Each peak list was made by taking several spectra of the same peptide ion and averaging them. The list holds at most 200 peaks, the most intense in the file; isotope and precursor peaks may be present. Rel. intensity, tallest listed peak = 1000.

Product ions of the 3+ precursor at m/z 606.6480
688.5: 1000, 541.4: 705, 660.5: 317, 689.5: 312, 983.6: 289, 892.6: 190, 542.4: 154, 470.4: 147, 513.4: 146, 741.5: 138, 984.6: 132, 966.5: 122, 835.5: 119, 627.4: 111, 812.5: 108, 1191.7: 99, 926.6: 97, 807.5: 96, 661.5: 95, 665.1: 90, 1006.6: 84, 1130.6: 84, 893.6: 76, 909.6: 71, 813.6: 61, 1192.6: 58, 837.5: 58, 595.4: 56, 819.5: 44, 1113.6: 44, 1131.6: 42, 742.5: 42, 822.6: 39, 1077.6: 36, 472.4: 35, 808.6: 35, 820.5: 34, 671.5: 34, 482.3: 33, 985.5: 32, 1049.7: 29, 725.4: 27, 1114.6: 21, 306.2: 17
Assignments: 470.4 (b4), 472.4 (y4-H2O), 513.4 (a5), 541.4 (b5), 542.4 (b5 iso1), 627.4 (y5), 660.5 (a6), 665.1 (b12++), 671.5 (b6-NH3), 688.5 (b6), 689.5 (b6 iso1), 741.5 (y6), 742.5 (y6 iso1), 807.5 (a7), 812.5 (y7), 813.6 (y7 iso1), 822.6 (y15-H2O++), 835.5 (b7), 892.6 (b8), 893.6 (b8 iso1), 909.6 (y8-NH3), 926.6 (y8), 966.5 (y9-NH3), 983.6 (y9), 984.6 (y9 iso1), 1006.6 (b9), 1077.6 (b10), 1113.6 (y10-NH3), 1114.6 (y10-NH3 iso1), 1130.6 (y10), 1131.6 (y10 iso1), 1191.7 (b11), 1192.6 (b11 iso1)
Putative peptide: REIAAFFGNANHETIK
Conf.: 0.99
Formula: C81H124N24O24 | Theoretical neutral mass: 1816.9220 Da | Explained intensity: 92% | Bond coverage: 9 of 15 | Order taken from the database: R1-A4, E13-K16

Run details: The specimen is from Zea mays. These are HCD spectra. Fragment m/z values are accurate only to about 0.5.